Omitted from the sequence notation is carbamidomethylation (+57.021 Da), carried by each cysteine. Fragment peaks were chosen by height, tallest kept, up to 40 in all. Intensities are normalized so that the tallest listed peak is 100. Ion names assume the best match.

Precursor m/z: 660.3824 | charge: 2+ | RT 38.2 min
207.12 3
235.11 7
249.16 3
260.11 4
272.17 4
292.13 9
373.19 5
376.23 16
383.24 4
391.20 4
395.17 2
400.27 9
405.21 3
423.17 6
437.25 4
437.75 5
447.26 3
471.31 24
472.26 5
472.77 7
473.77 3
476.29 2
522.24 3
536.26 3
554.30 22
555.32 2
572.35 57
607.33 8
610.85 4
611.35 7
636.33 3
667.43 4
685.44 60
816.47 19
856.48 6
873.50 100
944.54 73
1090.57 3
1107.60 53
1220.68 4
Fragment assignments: 272.17: y(2)+ +PR, 400.27: y(3)+ +K, 471.31: y(4)+ +A, 572.35: y(5)+ +T, 685.44: y(6)+ +L, 816.47: y(7)+ +M, 873.50: y(8)+ +G, 437.25: y(8)++, 944.54: y(9)+ +A, 472.77: y(9)++, 1107.60: y(10)+ +Y, 554.30: y(10)++, 1220.68: y(11)+ +L, 610.85: y(11)++, 376.23: b(3)+ +VLY, 447.26: b(4)+ +A, 383.24: y(3)-NH3+, 555.32: y(5)-NH3+, 667.43: y(6)-H2O+, 856.48: y(8)-NH3+, 1090.57: y(10)-NH3+, 207.12: int YA-CO, 235.11: int YA, 260.11: int AGM, 292.13: int YAG, 373.19: int AGML, 405.21: int LYAG
Candidate: VLYAGMLTAKPR (99%)
Modified residues: none; Elemental formula: C60H102N16O15S; Error: +5.4 ppm; Matched intensity: 90%; Stretches of unproven order: P11-R12

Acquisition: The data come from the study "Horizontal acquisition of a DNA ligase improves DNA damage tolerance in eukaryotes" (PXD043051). The sample was sourced from Adineta vaga. Sample conditions: material: whole animal soluble protein extract. enzyme=trypsin. Source instrument: timsTOF Pro.